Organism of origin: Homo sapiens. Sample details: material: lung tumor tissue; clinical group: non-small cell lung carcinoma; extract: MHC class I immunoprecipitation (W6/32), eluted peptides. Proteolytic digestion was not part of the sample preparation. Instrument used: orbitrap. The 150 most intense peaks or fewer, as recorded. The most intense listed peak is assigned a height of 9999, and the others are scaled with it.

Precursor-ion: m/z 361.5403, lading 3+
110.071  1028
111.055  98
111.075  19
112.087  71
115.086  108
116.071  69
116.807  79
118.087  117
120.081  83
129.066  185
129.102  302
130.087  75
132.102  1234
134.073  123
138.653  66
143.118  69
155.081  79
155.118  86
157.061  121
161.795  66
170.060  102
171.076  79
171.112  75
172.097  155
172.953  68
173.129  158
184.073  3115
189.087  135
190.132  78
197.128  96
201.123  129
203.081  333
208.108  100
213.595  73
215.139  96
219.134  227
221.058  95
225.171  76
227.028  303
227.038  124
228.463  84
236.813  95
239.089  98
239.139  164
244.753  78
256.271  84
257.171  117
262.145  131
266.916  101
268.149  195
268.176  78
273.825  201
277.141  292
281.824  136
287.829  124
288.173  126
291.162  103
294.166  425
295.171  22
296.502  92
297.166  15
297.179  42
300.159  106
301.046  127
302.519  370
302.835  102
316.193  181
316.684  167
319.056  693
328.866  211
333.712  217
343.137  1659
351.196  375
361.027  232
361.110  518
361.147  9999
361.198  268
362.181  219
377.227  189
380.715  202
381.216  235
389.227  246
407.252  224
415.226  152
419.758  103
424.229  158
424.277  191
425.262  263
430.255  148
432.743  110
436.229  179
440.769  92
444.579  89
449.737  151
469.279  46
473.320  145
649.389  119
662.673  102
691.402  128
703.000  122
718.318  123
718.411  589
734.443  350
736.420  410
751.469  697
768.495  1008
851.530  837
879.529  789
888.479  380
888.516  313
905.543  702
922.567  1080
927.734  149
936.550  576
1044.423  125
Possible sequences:
- HRLKNQSSL	0.99
Molecular formula: C45H79N17O14 | Theoretical neutral mass: 1081.5992 Da | Share of listed intensity explained: 13% | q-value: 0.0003 | From protein: Chromodomain-helicase-DNA-binding protein 1-like (CHD1L, Q86WJ1) | Location: 177-185 | Measured neutral mass: 1081.599 Da
Marked peaks: 132.10 -> y1 | 219.13 -> y2 | 294.17 -> b2 | 407.25 -> b3 | 268.18 -> b4^2+ | 649.39 -> b5 | 389.23 -> b6^2+ | 432.74 -> b7^2+ | 201.12 -> y2-H2O | 277.14 -> b2-NH3 | 316.19 -> b5-H2O^2+ | 316.68 -> b5-NH3^2+ | 380.72 -> b6-NH3^2+ | 424.23 -> b7-NH3^2+ | 110.07 -> immonium H | 112.09 -> immonium R-NH3 | 111.08 -> immonium H isotope | 295.17 -> b2 isotope